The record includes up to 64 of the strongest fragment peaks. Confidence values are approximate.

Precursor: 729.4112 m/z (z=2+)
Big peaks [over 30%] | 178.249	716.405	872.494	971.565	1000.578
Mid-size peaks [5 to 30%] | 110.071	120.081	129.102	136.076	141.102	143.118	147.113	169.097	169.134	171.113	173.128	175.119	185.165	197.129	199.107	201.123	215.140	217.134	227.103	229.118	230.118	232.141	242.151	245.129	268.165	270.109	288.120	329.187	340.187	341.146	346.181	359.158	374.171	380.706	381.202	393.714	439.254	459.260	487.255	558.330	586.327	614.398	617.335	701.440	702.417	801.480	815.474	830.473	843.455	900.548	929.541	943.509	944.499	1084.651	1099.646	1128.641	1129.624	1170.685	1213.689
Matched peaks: 175.119 y1 +R, 232.141 y2 +G, 346.181 y4 +GG, 617.335 y7 +SLA, 716.405 y8 +V, 815.474 y9 +V, 872.494 y10 +G, 971.565 y11 +V, 1084.651 y12 +L, 1213.689 y13 +E, 245.129 b2 +FP, 374.171 b3 +E, 487.255 b4 +L, 586.327 b5 +V, 217.134 a2, 459.260 a4, 558.330 a5, 242.151 int LAG, 340.187 int PEL, 439.254 int PELV, 120.081 Imm-F
Peptide candidates:
- FPELVGVVSLAGGGR: 99%
Modifications: none; Theoretical neutral mass: 1456.8038 Da; Mass error: +2.8 ppm; Matched intensity: 46%; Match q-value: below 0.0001
Likely interfering peptide: ESAAVAVESGLIVGR (2+), giving 288.120 b3, 359.158 b4, 614.398 y6, 830.473 y8, 929.541 y9, 1000.578 y10, 1099.646 y11, 1170.685 y12

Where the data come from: The sample originates from Moorella thermoacetica ATCC 39073. Experimental condition: strain: ATCC 39073. The enzyme used for digestion was trypsin. The instrument was Orbitrap Fusion Lumos, and the fragmentation method was HCD.